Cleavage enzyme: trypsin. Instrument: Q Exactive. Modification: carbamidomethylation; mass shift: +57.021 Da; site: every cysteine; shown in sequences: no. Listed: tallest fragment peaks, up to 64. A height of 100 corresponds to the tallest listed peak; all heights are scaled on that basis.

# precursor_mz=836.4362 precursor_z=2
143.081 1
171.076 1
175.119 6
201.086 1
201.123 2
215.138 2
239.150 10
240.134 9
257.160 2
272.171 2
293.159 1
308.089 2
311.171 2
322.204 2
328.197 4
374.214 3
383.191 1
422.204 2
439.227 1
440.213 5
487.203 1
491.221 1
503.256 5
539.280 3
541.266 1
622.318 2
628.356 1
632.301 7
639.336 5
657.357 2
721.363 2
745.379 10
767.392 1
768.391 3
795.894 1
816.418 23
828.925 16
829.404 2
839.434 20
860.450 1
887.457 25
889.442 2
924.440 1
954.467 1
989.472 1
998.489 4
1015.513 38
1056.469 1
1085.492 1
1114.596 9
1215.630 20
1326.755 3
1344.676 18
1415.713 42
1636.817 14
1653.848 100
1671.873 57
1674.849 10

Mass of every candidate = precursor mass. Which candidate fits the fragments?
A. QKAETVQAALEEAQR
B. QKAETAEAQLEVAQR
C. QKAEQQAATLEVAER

A, namely QKAETVQAALEEAQR. The number of matched b and y ions is 14 for A, 9 for B and 6 for C.

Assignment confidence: near certain
Annotation: 1671.873 -> prec, 1415.713 -> y13, 1015.513 -> y9, 887.457 -> y8, 816.418 -> y7, 1215.630 -> y11, 1344.676 -> y12, 239.150 -> b2-H2O, 745.379 -> y6, 240.134 -> b2-NH3, 632.301 -> y5, 175.119 -> y1, 440.213 -> b4-NH3, 503.256 -> y4, 328.197 -> b3, 998.489 -> y9-NH3, 374.214 -> y3, 768.391 -> b7-NH3, 311.171 -> b3-NH3, 257.160 -> b2, 201.123 -> internal TV, 657.357 -> b6, 439.227 -> b4-H2O, 541.266 -> b5-NH3, 143.081 -> internal AA, 201.086 -> internal AE